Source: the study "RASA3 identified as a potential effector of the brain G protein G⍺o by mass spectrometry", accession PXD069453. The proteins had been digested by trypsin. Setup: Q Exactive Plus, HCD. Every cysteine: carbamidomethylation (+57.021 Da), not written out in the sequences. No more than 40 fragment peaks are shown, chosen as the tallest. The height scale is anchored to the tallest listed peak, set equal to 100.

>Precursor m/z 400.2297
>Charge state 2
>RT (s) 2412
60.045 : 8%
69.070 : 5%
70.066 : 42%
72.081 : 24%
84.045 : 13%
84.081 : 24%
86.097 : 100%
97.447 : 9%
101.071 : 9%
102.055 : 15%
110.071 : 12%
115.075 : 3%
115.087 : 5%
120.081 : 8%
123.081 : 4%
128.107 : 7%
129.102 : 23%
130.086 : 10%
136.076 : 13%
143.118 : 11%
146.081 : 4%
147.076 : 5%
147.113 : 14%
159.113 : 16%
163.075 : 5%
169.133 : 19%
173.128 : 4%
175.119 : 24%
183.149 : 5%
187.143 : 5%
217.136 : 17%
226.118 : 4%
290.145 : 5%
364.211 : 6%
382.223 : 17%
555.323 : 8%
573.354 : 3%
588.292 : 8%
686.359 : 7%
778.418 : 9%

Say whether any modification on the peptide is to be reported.
None.

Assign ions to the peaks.
147.113 is y1, 555.323 is y5, 686.359 is y6, 129.102 is y1-H2O, 130.086 is y1-NH3, 217.136 is a2, 84.081 is Imm-K-NH3, 86.097 is Imm-L/I, 110.071 is Imm-H

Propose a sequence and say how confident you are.
IMTLGHK, 0.95